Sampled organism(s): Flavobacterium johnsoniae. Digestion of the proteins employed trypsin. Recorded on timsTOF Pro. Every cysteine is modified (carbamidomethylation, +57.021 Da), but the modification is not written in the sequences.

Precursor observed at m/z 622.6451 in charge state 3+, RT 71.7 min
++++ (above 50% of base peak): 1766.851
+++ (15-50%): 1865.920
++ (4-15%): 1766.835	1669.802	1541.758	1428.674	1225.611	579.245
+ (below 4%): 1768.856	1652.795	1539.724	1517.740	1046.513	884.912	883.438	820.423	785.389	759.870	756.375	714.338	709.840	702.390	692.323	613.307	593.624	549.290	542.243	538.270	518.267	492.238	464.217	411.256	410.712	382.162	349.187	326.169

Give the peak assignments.
1766.851 -> y15, 1865.920 -> precursor, 1669.802 -> y14, 1225.611 -> y10, 579.245 -> y5, 349.187 -> y3, 464.217 -> y4, 1652.795 -> y14-NH3, 714.338 -> y12++, 326.169 -> b3, 692.323 -> y6, 820.423 -> y7, 613.307 -> y10++, 410.712 -> y7++, 1517.740 -> b13, 542.243 -> PEISD internal, 1046.513 -> b9, 883.438 -> b8, 492.238 -> y8++

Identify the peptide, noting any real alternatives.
{"VPEISDELYKIDDAMK": 0.99}